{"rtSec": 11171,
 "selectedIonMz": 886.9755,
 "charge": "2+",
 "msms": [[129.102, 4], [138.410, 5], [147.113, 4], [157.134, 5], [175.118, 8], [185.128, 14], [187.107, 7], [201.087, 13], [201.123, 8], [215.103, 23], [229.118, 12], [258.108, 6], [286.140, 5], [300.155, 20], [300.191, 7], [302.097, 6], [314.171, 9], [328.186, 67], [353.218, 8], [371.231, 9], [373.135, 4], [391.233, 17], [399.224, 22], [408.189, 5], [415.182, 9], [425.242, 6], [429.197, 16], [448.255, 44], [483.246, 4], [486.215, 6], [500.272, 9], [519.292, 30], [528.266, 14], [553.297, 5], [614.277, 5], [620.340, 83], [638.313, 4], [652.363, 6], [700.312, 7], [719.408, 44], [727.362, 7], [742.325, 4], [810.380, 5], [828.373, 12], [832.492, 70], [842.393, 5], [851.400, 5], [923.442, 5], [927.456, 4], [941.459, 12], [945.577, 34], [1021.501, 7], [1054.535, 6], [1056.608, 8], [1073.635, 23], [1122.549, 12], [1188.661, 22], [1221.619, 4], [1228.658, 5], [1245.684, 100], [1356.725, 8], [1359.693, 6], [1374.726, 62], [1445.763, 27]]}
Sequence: VDLAEGDQILVTAGPFK
Match probability: 0.99
Molecular formula: C80H129N19O26 | Monoisotopic mass: 1771.9356 Da | Precursor error: +0.5 ppm | Share of listed intensity explained: 87% | Backbone bonds with an ion: 14 of 16 | Measured neutral mass: 1771.936 Da
Annotated peaks: 147.11 y(1), 391.23 y(3), 448.26 y(4), 519.29 y(5), 620.34 y(6), 719.41 y(7), 832.49 y(8), 945.58 y(9), 1073.64 y(10), 1188.66 y(11), 1245.68 y(12), 1374.73 y(13), 1445.76 y(14), 215.10 b(2), 328.19 b(3), 399.22 b(4), 528.27 b(5), 700.31 b(7), 828.37 b(8), 941.46 b(9), 1054.54 b(10), 129.10 y(1)-H2O, 1056.61 y(10)-NH3, 1228.66 y(12)-NH3, 1356.73 y(13)-H2O, 923.44 b(9)-H2O, 187.11 a(2), 300.19 a(3), 371.23 a(4), 500.27 a(5), 157.13 int. LA-CO, 185.13 int. LA, 201.09 int. AE, 201.12 int. VT, 229.12 int. DL, 258.11 int. AEG, 300.16 int. DLA, 302.10 int. EGD, 314.17 int. LAE, 373.14 int. AEGD, 429.20 int. DLAE

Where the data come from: Digested with trypsin. Peptides were fragmented with HCD and the spectra were recorded on Q Exactive.